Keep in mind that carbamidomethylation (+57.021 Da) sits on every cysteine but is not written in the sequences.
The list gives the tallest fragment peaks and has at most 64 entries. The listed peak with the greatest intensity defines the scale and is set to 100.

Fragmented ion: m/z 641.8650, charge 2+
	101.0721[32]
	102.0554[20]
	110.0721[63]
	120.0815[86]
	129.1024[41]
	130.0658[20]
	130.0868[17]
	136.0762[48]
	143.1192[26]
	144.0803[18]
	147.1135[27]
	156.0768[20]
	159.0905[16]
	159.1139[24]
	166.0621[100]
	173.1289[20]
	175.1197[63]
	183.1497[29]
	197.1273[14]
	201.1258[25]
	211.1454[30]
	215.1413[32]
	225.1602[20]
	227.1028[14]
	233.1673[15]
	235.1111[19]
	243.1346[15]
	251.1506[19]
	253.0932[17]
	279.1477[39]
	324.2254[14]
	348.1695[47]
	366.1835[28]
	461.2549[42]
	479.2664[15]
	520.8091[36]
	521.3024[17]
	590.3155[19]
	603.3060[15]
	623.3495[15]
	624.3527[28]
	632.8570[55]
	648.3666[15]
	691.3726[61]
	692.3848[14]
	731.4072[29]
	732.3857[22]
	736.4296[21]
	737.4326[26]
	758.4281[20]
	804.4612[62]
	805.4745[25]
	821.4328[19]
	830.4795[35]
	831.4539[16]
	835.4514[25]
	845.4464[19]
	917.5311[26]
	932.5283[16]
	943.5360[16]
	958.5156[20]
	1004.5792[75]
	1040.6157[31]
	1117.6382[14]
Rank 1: [Formyl]-HLSLLTTLSNR (strong)
Modified residues: formylation on the N-terminus
Formula: C55H95N17O18
Mass error: +8.8 ppm
Explained intensity: 39%
From protein: Vitamin D-binding protein (GC, P02774)
Species: Homo sapiens
Order not fixed by the main ion series: T7-N10
Assigned peaks: 175.1197 [y1], 590.3155 [y5], 691.3726 [y6], 804.4612 [y7], 917.5311 [y8], 1004.5792 [y9], 1117.6382 [y10], 166.0621 [b1], 279.1477 [b2], 366.1835 [b3], 479.2664 [b4], 348.1695 [b3-H2O], 461.2549 [b4-H2O], 251.1506 [a2], 632.8570 [parent-H2O²⁺], 110.0721 [immonium H]

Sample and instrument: Sampled organism(s): Homo sapiens. The sample: material: kidney biopsy, formalin-fixed paraffin-embedded; clinical group: focal segmental glomerulosclerosis (children). Cleaved with trypsin. These are HCD spectra acquired on Q Exactive HF.